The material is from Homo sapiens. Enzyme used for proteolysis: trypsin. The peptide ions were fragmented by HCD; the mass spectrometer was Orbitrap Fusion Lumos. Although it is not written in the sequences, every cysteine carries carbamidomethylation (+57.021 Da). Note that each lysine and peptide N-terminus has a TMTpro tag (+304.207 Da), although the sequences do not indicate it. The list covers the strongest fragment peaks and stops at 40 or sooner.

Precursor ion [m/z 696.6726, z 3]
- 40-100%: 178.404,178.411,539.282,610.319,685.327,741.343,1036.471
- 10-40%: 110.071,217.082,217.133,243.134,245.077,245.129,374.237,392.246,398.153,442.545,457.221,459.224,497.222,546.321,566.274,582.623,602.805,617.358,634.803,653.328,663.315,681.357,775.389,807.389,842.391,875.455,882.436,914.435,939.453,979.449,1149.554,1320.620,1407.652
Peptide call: SM(ox)AASGNLGHTPFVDEL with a sodium ion in place of a proton (+21.982 Da) (unlocalised)
Confidence in the match: probable
Measured neutral mass: 2086.996 Da
Peak labels:
398.153: y(3) +D(na)EL
497.222: y(4) +V
741.343: y(6) +PF
842.391: y(7) +T
979.449: y(8) +H
1036.471: y(9) +G
1149.554: y(10) +L
1320.620: y(12) +GN
1407.652: y(13) +S
392.246: b(1) +S
539.282: b(2) +M(ox)
610.319: b(3) +A
681.357: b(4) +A
939.453: b(7) +SGN
914.435: b(15) 2+
243.134: y(2)-H2O
566.274: y(10)-H2O 2+
546.321: b(3)-CH4SO
617.358: b(4)-CH4SO
875.455: b(7)-CH4SO
217.133: int. PF-CO
245.129: int. PF
110.071: H immonium